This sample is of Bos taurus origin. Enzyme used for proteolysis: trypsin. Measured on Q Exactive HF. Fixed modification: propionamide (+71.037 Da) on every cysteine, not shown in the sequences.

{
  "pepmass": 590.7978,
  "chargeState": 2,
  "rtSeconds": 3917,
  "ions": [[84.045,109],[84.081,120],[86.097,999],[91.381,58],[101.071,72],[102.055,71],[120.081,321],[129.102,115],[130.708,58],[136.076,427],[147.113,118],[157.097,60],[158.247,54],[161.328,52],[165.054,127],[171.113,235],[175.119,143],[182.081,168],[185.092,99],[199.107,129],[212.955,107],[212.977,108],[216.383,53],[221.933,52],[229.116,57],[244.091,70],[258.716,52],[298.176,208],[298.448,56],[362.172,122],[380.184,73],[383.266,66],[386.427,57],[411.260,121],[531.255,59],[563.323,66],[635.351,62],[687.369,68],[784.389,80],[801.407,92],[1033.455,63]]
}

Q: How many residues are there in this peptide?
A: Peptide length = 10 residues.

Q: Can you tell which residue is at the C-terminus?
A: Y = tyrosine.

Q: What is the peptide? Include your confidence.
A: SPIIFENPTY, probability 99%

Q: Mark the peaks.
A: 182.08 -> y1+ +Y | 380.18 -> y3+ +PT | 185.09 -> b2+ +SP | 298.18 -> b3+ +I | 411.26 -> b4+ +I | 687.37 -> b6+ +FE | 801.41 -> b7+ +N | 362.17 -> y3-H2O+ | 784.39 -> b7-NH3+ | 157.10 -> a2+ | 383.27 -> a4+ | 171.11 -> int(PT-CO) | 199.11 -> int(PT) | 244.09 -> int(EN) | 84.05 -> immonium E-H2O | 86.10 -> immonium L/I | 102.06 -> immonium E | 120.08 -> immonium F | 136.08 -> immonium Y